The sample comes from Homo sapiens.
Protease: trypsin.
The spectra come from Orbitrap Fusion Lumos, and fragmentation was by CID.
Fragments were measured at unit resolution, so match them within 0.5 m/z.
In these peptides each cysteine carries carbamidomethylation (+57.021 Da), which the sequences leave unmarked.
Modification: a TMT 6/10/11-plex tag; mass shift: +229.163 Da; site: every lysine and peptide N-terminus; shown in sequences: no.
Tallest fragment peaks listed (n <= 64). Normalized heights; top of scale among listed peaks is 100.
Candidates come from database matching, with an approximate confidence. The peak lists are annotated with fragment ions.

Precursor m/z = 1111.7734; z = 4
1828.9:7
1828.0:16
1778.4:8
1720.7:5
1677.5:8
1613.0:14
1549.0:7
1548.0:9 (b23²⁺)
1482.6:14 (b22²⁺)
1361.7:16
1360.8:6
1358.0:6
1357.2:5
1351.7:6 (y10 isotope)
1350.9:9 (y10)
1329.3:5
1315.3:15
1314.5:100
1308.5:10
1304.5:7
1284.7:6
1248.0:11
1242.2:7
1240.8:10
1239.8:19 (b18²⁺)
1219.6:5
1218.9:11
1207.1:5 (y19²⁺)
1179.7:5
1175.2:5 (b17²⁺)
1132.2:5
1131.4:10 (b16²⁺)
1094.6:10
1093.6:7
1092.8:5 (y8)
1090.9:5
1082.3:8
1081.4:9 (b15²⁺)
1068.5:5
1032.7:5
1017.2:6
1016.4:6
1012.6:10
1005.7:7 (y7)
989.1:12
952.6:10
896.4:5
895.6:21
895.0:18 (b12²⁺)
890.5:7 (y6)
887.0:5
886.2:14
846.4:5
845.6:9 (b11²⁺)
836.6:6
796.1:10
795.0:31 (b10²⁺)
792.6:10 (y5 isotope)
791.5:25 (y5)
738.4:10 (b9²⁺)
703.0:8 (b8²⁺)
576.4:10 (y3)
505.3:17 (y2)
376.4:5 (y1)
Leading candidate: NQEKESDDALTVNEETSEENNQMEESDVSQAEK, probability 0.99
Mods: only the fixed ones; Calculated monoisotopic mass: 4443.0600 Da; Mass error: +1.0 ppm; Backbone bonds with an ion: 19 of 32; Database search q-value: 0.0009; Source protein: Serine/threonine-protein phosphatase 4 regulatory subunit 2 (PPP4R2, Q9NY27); Species: Homo sapiens